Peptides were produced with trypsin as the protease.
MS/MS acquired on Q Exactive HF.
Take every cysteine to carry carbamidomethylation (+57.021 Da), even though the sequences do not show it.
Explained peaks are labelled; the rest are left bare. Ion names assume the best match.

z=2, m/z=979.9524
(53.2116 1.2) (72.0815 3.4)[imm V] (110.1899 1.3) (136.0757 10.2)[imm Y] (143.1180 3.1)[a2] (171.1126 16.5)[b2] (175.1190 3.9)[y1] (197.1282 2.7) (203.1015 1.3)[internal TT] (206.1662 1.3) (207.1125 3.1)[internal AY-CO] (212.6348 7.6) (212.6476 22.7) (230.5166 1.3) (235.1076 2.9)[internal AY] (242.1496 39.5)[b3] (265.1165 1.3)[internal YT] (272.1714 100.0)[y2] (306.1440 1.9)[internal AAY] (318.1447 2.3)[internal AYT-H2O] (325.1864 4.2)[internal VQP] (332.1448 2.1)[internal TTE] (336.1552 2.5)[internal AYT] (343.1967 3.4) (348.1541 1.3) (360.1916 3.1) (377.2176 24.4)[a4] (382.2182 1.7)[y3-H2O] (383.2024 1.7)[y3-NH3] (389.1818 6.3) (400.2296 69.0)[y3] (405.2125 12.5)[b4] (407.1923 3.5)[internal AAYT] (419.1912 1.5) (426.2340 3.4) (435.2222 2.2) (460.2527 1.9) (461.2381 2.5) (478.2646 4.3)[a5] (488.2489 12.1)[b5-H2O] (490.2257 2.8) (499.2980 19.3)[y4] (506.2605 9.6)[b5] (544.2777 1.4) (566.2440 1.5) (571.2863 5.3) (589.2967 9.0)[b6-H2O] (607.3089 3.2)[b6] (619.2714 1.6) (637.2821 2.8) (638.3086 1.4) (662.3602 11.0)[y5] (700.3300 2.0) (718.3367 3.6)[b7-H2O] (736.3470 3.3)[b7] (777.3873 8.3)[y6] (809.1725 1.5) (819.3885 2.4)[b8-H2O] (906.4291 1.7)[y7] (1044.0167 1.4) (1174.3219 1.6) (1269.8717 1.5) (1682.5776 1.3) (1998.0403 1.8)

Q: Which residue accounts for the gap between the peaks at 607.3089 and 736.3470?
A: Spacing 129.0381 -> glutamate (E), residue mass 129.0426.

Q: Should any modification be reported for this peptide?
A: No, none.

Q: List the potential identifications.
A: {"VAAYTTETTDEDYVQPR": "confident"}

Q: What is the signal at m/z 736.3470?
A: The ion b7 accounts for m/z 736.3470: the first 7 residues (VAAYTTE), charge 1+.